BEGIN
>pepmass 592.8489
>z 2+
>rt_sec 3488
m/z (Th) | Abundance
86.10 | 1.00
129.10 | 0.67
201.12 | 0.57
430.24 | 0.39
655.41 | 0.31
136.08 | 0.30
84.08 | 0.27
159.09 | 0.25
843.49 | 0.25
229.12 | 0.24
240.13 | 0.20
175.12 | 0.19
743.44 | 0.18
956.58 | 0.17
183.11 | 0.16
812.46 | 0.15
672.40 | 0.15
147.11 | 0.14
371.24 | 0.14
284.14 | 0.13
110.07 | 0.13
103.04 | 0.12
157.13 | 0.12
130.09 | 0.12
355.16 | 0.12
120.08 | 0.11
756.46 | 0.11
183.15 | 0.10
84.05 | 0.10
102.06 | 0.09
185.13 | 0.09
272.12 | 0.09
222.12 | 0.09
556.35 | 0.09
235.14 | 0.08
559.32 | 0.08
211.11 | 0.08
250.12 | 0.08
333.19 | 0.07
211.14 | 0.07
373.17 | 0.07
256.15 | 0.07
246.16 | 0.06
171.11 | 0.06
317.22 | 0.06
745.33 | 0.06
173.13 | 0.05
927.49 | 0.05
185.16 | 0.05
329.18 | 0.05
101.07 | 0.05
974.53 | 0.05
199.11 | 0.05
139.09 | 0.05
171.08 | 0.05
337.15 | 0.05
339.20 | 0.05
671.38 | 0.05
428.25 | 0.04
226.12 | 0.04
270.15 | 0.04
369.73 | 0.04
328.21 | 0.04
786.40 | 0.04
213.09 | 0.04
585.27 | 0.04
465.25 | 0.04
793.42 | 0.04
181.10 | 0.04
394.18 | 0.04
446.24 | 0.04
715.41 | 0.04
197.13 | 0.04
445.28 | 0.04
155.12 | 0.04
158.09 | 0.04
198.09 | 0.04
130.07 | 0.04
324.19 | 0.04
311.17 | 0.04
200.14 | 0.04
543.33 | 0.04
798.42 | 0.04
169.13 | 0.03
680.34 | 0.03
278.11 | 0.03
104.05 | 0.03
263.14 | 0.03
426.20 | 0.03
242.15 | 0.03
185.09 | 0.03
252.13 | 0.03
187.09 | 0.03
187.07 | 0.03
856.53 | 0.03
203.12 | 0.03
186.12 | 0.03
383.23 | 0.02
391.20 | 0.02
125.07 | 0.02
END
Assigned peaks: 86.10 [Imm-L/I], 129.10 [y1-H2O], 201.12 [a2], 655.41 [y6], 84.08 [Imm-K-NH3], 843.49 [y8], 229.12 [b2], 956.58 [y9], 147.11 [y1], 130.09 [y1-NH3], 756.46 [y7], 84.05 [Imm-E-H2O], 102.06 [a1], 211.11 [b2-H2O], 317.22 [y3], 101.07 [Imm-Q], 339.20 [int PLQ], 428.25 [y4-NH3], 369.73 [y7-H2O(2+)], 328.21 [y6(2+)], 445.28 [y4], 324.19 [b3-H2O]
ID: EVLSTPLQGLK (confidence 99%)
PTMs: none
Chemical formula: C53H93N13O17
Precursor mass error: +1.7 ppm
Intensity explained: 44%
Backbone bonds with an ion: 7 of 10
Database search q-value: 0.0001
Protein match: Oligopeptide transporter, OPT family (MXAN_3356, Q1D720)
Order taken from the database: E1-V2, P6-L7, G9-L10
Likely co-fragmented peptide: GSANLALLAEAR [z=2] - 175.12 [y1], 246.16 [y2], 446.24 [y4], 559.32 [y5], 672.40 [y6], 743.44 [y7], 856.53 [y8]

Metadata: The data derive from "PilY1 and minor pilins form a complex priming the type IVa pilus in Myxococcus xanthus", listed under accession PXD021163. Sampled organism(s): Myxococcus xanthus DK 1622. Experimental condition: strain: DK1622 derivative. Peptides were produced with trypsin as the protease. Source instrument: Q Exactive.